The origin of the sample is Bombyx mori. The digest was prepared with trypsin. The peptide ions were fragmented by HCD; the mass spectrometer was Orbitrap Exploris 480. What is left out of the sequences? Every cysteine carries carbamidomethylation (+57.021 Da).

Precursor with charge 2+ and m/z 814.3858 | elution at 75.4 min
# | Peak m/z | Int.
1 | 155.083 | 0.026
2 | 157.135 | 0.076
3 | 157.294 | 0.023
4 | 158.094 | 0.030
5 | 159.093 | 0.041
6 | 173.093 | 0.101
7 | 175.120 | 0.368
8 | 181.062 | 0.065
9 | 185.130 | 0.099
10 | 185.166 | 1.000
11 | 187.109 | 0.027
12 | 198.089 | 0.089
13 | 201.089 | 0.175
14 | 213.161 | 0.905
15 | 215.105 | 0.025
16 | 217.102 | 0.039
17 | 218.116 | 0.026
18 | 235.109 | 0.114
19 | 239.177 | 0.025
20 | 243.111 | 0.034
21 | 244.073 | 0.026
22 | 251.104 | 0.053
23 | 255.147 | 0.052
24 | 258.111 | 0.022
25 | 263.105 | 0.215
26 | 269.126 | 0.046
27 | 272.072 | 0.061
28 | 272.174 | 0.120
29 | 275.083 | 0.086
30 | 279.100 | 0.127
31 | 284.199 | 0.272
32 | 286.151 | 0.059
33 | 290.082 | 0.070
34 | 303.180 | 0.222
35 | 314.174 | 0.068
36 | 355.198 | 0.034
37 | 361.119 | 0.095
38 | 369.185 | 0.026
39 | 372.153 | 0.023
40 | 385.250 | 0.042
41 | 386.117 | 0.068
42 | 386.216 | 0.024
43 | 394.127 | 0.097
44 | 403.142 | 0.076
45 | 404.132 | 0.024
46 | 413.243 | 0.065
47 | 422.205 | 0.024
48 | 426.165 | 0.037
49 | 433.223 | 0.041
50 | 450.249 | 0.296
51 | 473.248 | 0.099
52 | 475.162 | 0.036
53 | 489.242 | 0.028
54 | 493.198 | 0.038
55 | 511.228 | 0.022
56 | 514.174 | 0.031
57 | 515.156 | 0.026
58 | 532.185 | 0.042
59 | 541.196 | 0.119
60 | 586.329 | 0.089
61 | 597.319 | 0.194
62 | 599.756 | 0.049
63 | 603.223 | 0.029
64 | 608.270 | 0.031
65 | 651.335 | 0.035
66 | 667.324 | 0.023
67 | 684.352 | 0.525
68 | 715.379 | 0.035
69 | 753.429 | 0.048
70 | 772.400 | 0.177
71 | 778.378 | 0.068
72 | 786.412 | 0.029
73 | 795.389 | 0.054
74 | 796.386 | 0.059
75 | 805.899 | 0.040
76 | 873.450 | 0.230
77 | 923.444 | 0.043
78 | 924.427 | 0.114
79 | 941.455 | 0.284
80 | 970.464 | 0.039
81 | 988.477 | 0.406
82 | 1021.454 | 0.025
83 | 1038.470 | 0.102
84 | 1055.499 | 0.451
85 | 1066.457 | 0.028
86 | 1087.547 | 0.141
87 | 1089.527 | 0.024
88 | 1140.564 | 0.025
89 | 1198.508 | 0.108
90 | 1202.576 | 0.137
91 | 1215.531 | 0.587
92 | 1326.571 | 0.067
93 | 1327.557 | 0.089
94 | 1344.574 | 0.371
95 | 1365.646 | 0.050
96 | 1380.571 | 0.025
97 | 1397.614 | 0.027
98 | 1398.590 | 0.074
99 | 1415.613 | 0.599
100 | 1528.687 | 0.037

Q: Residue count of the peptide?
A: 13 residues.

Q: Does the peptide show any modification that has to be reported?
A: No modifications to list.

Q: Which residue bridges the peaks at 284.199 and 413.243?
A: Measured gap 129.044 versus residue mass 129.043: a match to glutamate (E).

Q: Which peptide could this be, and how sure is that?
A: VLAECNQESFFQR
Match probability: 0.99

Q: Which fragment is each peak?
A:
m/z 175.120: y1 +R
m/z 303.180: y2 +Q
m/z 450.249: y3 +F
m/z 597.319: y4 +F
m/z 684.352: y5 +S
m/z 941.455: y7 +QE
m/z 1055.499: y8 +N
m/z 1215.531: y9 +C
m/z 608.270: y9(2+)
m/z 1344.574: y10 +E
m/z 1415.613: y11 +A
m/z 1528.687: y12 +L
m/z 213.161: b2 +VL
m/z 284.199: b3 +A
m/z 413.243: b4 +E
m/z 158.094: y1-NH3
m/z 286.151: y2-NH3
m/z 433.223: y3-NH3
m/z 667.324: y5-NH3
m/z 795.389: y6-H2O
m/z 923.444: y7-H2O
m/z 924.427: y7-NH3
m/z 1038.470: y8-NH3
m/z 1198.508: y9-NH3
m/z 599.756: y9-NH3(2+)
m/z 1326.571: y10-H2O
m/z 1327.557: y10-NH3
m/z 1398.590: y11-NH3
m/z 185.166: a2
m/z 385.250: a4
m/z 157.135: internal LA-CO
m/z 173.093: internal AE-CO
m/z 185.130: internal LA
m/z 201.089: internal AE
m/z 235.109: internal SF
m/z 243.111: internal NQ
m/z 258.111: internal QE
m/z 272.072: internal EC-H2O
m/z 275.083: internal CN
m/z 290.082: internal EC
m/z 314.174: internal LAE
m/z 361.119: internal AEC
m/z 372.153: internal NQE
m/z 403.142: internal CNQ
m/z 475.162: internal AECN
m/z 532.185: internal ECNQ
Likely also present: FDYDVDTGEISNPR [z=2] - b2 263.105, y2 272.174, y3 386.216, y4 473.248, b4 541.196, y6 715.379, y7 772.400, y8 873.450, y9 988.477, y10 1087.547, y11 1202.576, y12 1365.646